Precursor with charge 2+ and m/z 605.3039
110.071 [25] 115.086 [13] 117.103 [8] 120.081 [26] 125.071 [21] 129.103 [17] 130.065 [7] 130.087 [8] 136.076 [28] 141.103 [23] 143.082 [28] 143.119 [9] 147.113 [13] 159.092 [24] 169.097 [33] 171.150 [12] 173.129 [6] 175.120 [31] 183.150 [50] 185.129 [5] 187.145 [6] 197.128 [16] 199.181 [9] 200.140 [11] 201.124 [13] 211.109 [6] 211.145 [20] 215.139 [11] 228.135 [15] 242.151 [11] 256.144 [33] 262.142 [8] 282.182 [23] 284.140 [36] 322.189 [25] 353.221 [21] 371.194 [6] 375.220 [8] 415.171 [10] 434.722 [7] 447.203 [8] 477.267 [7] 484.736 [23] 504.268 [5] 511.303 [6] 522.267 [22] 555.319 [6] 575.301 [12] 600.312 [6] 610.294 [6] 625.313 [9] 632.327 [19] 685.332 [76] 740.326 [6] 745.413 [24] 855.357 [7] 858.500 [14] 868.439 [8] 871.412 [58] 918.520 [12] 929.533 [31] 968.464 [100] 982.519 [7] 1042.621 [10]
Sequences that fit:
1. AAVPWYAEFR | 0.99
Mods: none
Precursor mass error: -3.8 ppm
Matched intensity: 50%
Bond coverage: 7 of 9
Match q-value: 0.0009
Precursor neutral mass: 1208.593 Da
Residues whose order the peaks leave open: A7-E8
Peak identities: 175.12 -> y(1), 322.19 -> y(2), 522.27 -> y(4), 685.33 -> y(5), 871.41 -> y(6), 968.46 -> y(7), 484.74 -> y(7)^2+, 143.08 -> b(2), 242.15 -> b(3), 125.07 -> b(2)-H2O, 115.09 -> a(2), 197.13 -> internal VP, 256.14 -> internal PW-CO, 284.14 -> internal PW, 447.20 -> internal PWY, 120.08 -> imm(F), 136.08 -> imm(Y), 159.09 -> imm(W)
Another precursor seems to contribute: APIAILGAEIDK (2+), giving 147.11 -> y(1), 169.10 -> b(2), 262.14 -> y(2), 282.18 -> b(3), 353.22 -> b(4), 504.27 -> y(4), 575.30 -> y(5), 632.33 -> y(6), 745.41 -> y(7), 858.50 -> y(8), 929.53 -> y(9), 1042.62 -> y(10)

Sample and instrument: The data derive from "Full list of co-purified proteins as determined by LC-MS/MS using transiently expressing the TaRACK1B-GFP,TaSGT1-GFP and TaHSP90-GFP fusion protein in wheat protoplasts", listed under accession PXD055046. The analysed material came from Triticum aestivum. Peptides were produced with trypsin as the protease. Fragmentation | HCD.